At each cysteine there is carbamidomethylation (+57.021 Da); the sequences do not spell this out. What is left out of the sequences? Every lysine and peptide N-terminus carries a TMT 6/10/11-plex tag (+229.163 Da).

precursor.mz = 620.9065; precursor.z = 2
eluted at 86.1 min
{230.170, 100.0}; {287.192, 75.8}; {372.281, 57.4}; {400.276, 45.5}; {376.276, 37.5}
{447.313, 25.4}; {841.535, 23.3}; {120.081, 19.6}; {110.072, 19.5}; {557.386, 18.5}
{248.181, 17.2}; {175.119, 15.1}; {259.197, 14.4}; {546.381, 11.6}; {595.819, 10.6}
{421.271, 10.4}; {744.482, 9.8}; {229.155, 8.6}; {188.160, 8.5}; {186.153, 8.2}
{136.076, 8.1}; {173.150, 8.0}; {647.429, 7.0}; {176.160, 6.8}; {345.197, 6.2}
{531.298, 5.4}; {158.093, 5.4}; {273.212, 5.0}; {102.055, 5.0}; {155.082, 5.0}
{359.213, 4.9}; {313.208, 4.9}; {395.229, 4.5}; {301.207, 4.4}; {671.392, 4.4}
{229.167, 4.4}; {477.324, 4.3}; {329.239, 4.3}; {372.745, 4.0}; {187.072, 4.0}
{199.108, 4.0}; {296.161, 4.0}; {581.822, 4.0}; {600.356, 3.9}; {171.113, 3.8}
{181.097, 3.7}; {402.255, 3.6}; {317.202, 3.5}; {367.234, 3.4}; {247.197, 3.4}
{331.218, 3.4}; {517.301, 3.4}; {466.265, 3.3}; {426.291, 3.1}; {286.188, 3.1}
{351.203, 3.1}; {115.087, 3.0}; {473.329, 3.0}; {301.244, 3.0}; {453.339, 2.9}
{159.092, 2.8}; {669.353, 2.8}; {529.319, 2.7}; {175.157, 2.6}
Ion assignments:
mz,ion
376.276,y1+ +K
447.313,y2+ +A
546.381,y3+ +V
647.429,y4+ +T
744.482,y5+ +P
372.745,y5++
841.535,y6+ +P
421.271,y6++
287.192,b1+ +G
400.276,b2+ +L
259.197,a1+
372.281,a2+
171.113,VA internal
181.097,PT-H2O internal
199.108,PT internal
296.161,PPT internal
395.229,PPTV internal
466.265,PPTVA internal
230.170,cleaved tag
Peptide call: GLPPTVAK
Reliability: 0.99
Molecular formula: C52[13C]8H103N11[15N]2O14 | Theoretical neutral mass: 1239.7957 Da | Precursor error: +2.2 ppm | Matched intensity: 62% | Cleavages seen: 7 of 7 | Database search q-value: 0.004 | Protein's organism: Emiliania huxleyi | Observed mass: 1239.798 Da

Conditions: The sample was obtained from Emiliania huxleyi. The digestion used trypsin. Fragment spectra were generated by HCD and measured on Q Exactive HF.